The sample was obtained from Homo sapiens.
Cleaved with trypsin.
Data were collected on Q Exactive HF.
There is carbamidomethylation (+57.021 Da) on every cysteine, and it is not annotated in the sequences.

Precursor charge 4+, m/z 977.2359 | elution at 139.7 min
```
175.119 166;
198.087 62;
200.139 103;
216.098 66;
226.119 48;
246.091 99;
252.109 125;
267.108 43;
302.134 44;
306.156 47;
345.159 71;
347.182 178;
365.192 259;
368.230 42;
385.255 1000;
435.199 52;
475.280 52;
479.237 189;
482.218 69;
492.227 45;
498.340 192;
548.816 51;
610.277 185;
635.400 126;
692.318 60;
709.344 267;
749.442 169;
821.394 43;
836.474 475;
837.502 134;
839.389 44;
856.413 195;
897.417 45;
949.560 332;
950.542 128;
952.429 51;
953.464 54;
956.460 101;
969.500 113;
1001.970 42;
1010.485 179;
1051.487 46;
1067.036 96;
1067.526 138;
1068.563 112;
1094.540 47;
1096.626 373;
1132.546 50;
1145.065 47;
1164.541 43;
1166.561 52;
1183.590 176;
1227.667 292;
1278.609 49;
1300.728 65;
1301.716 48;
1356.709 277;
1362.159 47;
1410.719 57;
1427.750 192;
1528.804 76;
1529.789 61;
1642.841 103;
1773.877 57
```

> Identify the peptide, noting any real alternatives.
NLHNMVFIVDPAHETTAELMNTAEMFLSNHIPLR (almost certain, 99%)

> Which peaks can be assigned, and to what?
385.255  y(3)
836.474  y(7)
1096.626  y(9)
949.560  y(8)
1227.667  y(10)
1356.709  y(11)
709.344  b(6)
365.192  b(3)
856.413  b(7)
498.340  y(4)
1427.750  y(12)
479.237  b(4)
610.277  b(5)
1010.485  b(18)(2+)
347.182  b(3)-H2O
1183.590  b(10)
749.442  y(6)
175.119  y(1)
635.400  y(5)
252.109  internal-HN
969.500  b(8)
1068.563  b(9)
200.139  a(2)
1642.841  y(14)
246.091  internal-NM
1067.036  b(19)(2+)
1528.804  y(13)
345.159  internal-NMV
482.218  internal-HNMV
216.098  internal-NT
198.087  internal-NT-H2O
692.318  b(6)-NH3
1410.719  y(12)-NH3
1773.877  y(15)
1166.561  b(10)-NH3
435.199  internal-PAHE
475.280  y(8)(2+)
548.816  y(9)(2+)
1132.546  b(20)(2+)
1094.540  y(19)(2+)
1362.159  y(24)(2+)
306.156  internal-PAH
1145.065  y(20)(2+)
492.227  internal-NMVF
839.389  b(7)-NH3
302.134  internal-TAE
267.108  internal-HE
368.230  y(3)-NH3
1001.970  b(18)-NH3(2+)

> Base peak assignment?
The signal at m/z 385.255 corresponds to y(3), namely the last 3 residues (PLR), charge 1+.

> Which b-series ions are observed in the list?
b3, b4, b5, b6, b7, b8, b9, b10, b18, b19 and b20.